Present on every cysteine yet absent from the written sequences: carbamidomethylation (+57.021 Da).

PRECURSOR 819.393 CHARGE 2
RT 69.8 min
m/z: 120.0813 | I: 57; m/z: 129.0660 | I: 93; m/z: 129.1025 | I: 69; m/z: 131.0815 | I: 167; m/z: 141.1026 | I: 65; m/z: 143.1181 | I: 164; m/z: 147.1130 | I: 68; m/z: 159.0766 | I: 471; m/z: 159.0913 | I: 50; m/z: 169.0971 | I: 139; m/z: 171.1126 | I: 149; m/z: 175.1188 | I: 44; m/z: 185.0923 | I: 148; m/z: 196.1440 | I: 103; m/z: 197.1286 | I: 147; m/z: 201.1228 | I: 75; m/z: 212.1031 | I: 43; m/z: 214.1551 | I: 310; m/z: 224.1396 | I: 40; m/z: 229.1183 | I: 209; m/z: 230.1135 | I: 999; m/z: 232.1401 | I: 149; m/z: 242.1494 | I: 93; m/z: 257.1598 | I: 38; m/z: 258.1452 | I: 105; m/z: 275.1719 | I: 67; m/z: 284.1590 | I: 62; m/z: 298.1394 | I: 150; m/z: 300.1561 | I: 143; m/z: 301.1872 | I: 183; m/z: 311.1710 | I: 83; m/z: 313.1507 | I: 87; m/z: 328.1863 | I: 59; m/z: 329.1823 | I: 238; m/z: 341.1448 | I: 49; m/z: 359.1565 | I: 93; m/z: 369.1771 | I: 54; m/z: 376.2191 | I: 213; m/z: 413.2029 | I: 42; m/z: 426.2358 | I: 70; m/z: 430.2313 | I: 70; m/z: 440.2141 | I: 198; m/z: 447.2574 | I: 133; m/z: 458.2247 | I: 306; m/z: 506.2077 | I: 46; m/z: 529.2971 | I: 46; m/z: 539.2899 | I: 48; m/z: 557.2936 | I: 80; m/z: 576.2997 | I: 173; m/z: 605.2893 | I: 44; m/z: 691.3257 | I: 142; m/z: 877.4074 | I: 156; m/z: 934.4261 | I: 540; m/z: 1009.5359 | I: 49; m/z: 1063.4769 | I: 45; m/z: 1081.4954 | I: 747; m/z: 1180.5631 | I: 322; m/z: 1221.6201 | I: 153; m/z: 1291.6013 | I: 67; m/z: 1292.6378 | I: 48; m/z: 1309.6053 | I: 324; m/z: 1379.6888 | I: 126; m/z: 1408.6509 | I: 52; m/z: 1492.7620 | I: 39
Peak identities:
  230.1135 b3
  1081.4954 y9
  934.4261 y8
  159.0766 b2
  1309.6053 y11
  1180.5631 y10
  458.2247 b5
  329.1823 b4
  376.2191 y3
  229.1183 internal VE
  440.2141 b5-H2O
  301.1872 a4
  576.2997 y5
  131.0815 a2
  143.1181 internal AV-CO
  877.4074 y7
  171.1126 internal AV
  300.1561 internal AVE
  691.3257 y6
  447.2574 y4
  258.1452 y2-NH3
  242.1494 internal AAV
  311.1710 b4-H2O
  557.2936 b6
  201.1228 internal VE-CO
  430.2313 y4-NH3
  129.1025 y1-H2O
  147.1130 y1
  1291.6013 y11-H2O
  275.1719 y2
  328.1863 internal VEV
  120.0813 immonium F
  159.0913 immonium W
  529.2971 a6
  1063.4769 y9-H2O
  212.1031 b3-H2O
  257.1598 y2-H2O
Sequence: SAAVEVFGWDEATQK (confidence 0.99)
Modified residues: none | Chemical formula: C73H108N18O25 | Share of listed intensity explained: 74% | Cleavages seen: 13 of 14 | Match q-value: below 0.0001 | Order not shown by the fragments: S1-A2

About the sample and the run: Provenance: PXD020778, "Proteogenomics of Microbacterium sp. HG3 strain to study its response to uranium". The sample originates from Microbacterium sp. Sample details: strain: HG3. Cleaved with trypsin. Which instrument? Q Exactive HF.